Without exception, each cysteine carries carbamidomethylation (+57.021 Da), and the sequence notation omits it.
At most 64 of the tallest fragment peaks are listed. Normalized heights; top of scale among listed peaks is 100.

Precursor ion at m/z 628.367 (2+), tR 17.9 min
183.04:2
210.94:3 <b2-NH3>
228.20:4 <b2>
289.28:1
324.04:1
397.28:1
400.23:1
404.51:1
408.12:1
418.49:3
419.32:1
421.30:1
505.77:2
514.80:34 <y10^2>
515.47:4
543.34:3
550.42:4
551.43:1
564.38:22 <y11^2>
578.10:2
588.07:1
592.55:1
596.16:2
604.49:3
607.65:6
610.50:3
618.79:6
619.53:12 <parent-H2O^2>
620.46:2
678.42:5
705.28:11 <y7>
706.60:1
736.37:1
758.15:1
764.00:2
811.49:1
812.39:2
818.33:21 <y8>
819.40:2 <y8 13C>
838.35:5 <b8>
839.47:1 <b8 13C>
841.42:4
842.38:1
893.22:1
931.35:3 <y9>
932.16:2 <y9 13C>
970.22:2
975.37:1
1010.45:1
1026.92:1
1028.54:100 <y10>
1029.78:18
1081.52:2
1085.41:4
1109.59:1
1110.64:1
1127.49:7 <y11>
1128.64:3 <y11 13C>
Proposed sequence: KVPIITADEAAK, probability 0.99
Monoisotopic mass: 1254.7184 Da
From protein: Acetate CoA-transferase YdiF (ydiF, A0A136WE04)
Residues whose order the peaks leave open: T6-D8, E9-K12

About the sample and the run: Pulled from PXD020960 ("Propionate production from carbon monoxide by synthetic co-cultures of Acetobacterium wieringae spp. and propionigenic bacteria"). Species in the dataset: Acetobacterium wieringae and Anaerotignum neopropionicum DSM 3847. Sample conditions: strain: Acetobacterium wieringae strain JM + Anaerotignum neopropionicum DSM 3847; material: cell pellet; treatment: carbon monoxide with 20 mM acetate; medium: basal medium with 1 mM formate, 0.1 g/L yeast extract, 20 mM acetate, CO/N2/CO2 (50:30:20) headspace; time: day 4; extract: SDS lysate, in-gel trypsin digest; fraction: gel slice 1. Peptides were generated by digestion with trypsin. The fragmentation method was CID, and the measurements were made on LTQ Orbitrap. Fragment masses are of low resolution, good to about 0.5 m/z.